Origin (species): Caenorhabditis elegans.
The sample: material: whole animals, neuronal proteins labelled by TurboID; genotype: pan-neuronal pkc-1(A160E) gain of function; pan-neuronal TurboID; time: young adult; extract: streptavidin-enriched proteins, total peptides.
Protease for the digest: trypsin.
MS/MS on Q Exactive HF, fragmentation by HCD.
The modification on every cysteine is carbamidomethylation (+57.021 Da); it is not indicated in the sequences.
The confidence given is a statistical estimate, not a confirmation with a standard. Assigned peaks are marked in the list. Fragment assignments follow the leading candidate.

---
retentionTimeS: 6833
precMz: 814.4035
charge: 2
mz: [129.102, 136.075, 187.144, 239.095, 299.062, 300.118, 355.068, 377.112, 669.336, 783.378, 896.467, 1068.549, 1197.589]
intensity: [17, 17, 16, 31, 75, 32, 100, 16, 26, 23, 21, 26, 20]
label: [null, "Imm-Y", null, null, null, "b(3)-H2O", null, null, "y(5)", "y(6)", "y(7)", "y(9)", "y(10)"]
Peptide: DTTLETALNPYAYR, very likely, 90%
Modified residues: none | Elemental formula: C72H110N18O25 | Error: +2.1 ppm | Intensity explained: 39% | From protein: SWI/SNF chromatin remodeling complex core catalytic subunit swsn-4 (swsn-4, G5EF53) | Species: Caenorhabditis elegans | Neutral mass: 1626.792 Da | Order taken from the database: D1-L4, T6-A7, P10-R14